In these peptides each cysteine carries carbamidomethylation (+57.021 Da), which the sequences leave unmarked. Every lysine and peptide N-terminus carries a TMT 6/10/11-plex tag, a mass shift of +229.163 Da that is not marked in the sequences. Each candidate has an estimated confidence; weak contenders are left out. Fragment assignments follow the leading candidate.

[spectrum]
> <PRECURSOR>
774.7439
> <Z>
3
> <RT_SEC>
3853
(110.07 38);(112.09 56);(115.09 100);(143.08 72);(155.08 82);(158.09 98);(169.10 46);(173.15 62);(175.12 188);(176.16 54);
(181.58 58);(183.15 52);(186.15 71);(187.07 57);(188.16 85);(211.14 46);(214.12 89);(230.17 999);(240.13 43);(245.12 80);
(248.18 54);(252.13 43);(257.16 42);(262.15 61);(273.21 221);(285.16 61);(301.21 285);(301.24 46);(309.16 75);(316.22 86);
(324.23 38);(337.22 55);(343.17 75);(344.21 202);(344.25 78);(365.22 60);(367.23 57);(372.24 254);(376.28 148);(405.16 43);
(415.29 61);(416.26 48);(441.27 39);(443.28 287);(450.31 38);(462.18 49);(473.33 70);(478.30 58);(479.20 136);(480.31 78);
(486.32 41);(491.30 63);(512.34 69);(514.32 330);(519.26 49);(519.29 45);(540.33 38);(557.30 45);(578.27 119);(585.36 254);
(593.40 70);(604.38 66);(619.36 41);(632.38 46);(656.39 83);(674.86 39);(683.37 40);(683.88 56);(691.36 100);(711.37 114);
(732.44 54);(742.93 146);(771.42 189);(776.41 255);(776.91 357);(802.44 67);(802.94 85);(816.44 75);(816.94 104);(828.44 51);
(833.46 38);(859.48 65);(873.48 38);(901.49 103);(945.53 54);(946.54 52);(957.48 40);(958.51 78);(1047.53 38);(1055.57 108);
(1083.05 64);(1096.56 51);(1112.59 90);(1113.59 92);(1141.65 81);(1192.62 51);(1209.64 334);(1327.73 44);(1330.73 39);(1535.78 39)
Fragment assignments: 175.12 [y1] | 262.15 [y2] | 479.20 [y4] | 578.27 [y5] | 691.36 [y6] | 901.49 [y8] | 958.51 [y9] | 1055.57 [y10] | 1112.59 [y11] | 1209.64 [y12] | 683.37 [y13(2+)] | 776.41 [y15(2+)] | 301.21 [b1] | 372.24 [b2] | 443.28 [b3] | 514.32 [b4] | 585.36 [b5] | 656.39 [b6] | 771.42 [b7] | 828.44 [b8] | 957.48 [b9] | 1113.59 [b10] | 557.30 [b10(2+)] | 711.37 [b14(2+)] | 816.44 [b16(2+)] | 158.09 [y1-17] | 245.12 [y2-17] | 405.16 [y3-17] | 462.18 [y4-17] | 674.86 [y13-17(2+)] | 1096.56 [b10-17] | 1192.62 [b11-18] | 273.21 [a1] | 344.25 [a2] | 415.29 [a3] | 486.32 [a4] | 115.09 [internal-AA-28] | 143.08 [internal-AA] | 155.08 [internal-PG] | 183.15 [internal-PL-28] | 187.07 [internal-AD] | 211.14 [internal-PL] | 214.12 [internal-AAA] | 252.13 [internal-PGP] | 285.16 [internal-AAAA] | 309.16 [internal-PGPG] | 324.23 [internal-PLL] | 343.17 [internal-GER] | 365.22 [internal-PGPL] | 478.30 [internal-PGPLL] | 519.29 [internal-PGPGPL] | 112.09 [immonium R-17] | 230.17 [tag ion] | 683.88 [y13(2+) 13C] | 776.91 [y15(2+) 13C] | 816.94 [b16(2+) 13C]
Ranking:
  AAAAAADGERPGPGPLLVGCSR	99%
Formula: C95[13C]4H165N30[15N]O31S
Theoretical neutral mass: 2321.2113 Da
Mass error: -0.6 ppm
Backbone bonds with an ion: 19 of 21
Protein match: FMR1 autosomal homolog 2 (Fxr2, A0A991EKZ2)
Precursor neutral mass: 2321.210 Da
Order not shown by the fragments: P15-L16, G19-C20

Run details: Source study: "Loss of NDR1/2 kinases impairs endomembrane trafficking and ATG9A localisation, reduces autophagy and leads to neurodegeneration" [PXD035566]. The analysed material came from Mus musculus. Proteolysis was carried out with trypsin. Instrument: Orbitrap Eclipse (fragmentation by HCD).